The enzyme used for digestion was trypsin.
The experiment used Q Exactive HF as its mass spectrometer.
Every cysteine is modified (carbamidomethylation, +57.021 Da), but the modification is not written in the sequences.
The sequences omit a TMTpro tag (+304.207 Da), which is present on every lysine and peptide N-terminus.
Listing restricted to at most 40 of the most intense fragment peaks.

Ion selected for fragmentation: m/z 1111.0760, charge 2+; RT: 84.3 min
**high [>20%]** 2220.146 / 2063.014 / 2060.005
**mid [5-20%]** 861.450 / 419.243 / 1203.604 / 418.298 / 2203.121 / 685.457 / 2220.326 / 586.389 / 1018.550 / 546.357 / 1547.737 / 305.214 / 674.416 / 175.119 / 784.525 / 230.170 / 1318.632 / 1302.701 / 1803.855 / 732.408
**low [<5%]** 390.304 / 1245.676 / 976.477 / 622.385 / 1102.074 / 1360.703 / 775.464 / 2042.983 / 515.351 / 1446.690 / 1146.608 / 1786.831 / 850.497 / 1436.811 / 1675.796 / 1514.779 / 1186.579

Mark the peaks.
y1 (175.119) | y3 (419.243) | y6 (732.408) | y7 (861.450) | y8 (976.477) | y10 (1203.604) | y11 (1318.632) | y12 (1446.690) | y13 (1547.737) | y14 (1675.796) | y15 (1803.855) | b1 (418.298) | b2 (546.357) | b3 (674.416) | b4 (775.464) | b6 (1018.550) | b7 (1146.608) | b8 (1245.676) | b9 (1360.703) | y10-NH3 (1186.579) | y15-NH3 (1786.831) | a1 (390.304) | parent-H2O++ (1102.074) | cleaved tag (305.214)

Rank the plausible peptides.
LQQTQN[Deamidated]QVDEVVDIMR - high, 99%

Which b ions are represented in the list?
b1, b2, b3, b4, b6, b7, b8 and b9.

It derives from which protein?
Vesicle-associated membrane protein 3 (Vamp3, P63025), residues 19 to 34.

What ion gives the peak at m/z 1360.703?
m/z 1360.703 is labelled b9, which refers to the first 9 residues (LQQTQNQVD), charge 1+.

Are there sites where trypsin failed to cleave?
No site was missed.